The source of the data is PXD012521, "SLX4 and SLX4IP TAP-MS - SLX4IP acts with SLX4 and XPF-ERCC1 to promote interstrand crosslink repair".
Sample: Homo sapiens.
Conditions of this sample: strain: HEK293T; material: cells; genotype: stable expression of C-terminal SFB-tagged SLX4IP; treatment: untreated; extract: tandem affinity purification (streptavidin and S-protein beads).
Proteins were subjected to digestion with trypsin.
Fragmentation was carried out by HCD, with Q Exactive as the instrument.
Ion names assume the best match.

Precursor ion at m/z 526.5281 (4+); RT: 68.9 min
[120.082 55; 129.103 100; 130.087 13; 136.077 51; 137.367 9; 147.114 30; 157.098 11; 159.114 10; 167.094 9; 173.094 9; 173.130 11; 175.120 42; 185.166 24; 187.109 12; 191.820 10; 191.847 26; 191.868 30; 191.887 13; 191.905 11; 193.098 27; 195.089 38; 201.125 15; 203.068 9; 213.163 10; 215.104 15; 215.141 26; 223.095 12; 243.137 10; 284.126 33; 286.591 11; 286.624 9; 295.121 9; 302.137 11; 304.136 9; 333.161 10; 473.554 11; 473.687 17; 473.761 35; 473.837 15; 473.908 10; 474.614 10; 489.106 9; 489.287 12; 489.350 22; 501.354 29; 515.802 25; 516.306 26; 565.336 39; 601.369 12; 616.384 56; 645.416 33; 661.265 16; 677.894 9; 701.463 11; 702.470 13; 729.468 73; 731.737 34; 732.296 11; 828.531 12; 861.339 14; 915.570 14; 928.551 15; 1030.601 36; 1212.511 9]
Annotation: none
Assignment: unknown